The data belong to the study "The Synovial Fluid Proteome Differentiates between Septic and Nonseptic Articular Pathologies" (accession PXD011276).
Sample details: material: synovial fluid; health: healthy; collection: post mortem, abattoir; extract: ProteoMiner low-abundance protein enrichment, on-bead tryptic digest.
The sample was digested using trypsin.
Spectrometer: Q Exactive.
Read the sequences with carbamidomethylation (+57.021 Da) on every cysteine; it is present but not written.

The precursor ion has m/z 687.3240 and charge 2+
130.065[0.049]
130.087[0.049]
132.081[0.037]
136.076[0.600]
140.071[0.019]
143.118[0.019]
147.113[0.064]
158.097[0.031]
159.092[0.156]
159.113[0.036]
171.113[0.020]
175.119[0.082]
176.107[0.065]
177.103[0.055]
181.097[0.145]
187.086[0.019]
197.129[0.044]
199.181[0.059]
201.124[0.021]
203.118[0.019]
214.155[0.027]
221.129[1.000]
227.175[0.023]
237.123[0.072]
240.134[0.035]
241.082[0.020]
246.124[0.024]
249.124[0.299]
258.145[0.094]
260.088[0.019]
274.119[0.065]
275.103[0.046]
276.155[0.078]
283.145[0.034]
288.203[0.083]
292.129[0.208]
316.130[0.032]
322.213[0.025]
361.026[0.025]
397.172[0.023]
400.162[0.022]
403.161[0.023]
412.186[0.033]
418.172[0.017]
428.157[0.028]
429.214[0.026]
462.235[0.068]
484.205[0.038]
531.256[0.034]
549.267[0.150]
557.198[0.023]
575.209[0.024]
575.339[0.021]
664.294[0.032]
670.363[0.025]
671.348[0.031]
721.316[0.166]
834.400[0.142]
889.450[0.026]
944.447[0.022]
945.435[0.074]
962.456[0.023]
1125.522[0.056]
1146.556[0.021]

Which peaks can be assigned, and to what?
  147.113 y1 +K
  276.155 y2 +E
  462.235 y3 +W
  549.267 y4 +S
  664.294 y5 +D
  721.316 y6 +G
  834.400 y7 +I
  962.456 y8 +Q
  1125.522 y9 +Y
  249.124 b2 +TF
  412.186 b3 +Y
  130.087 y1-NH3
  258.145 y2-H2O
  531.256 y4-H2O
  944.447 y8-H2O
  945.435 y8-NH3
  221.129 a2
  143.118 int. IG-CO
  171.113 int. IG
  246.124 int. SW-CO
  260.088 int. GDS
  274.119 int. SW
  292.129 int. YQ
  316.130 int. WE
  403.161 int. SWE
  136.076 immonium Y
  159.092 immonium W

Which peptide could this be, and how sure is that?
{"TFYQIGDSWEK": "high"}

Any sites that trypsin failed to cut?
Zero missed sites.

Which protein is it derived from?
Fibronectin (FN1, Q28377), residues 568 to 578.

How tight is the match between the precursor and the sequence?
The error is +2.6 ppm, given a calculated m/z of 687.3222.

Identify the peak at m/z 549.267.
What appears at m/z 549.267 is y4, namely the last 4 residues (SWEK), charge 1+.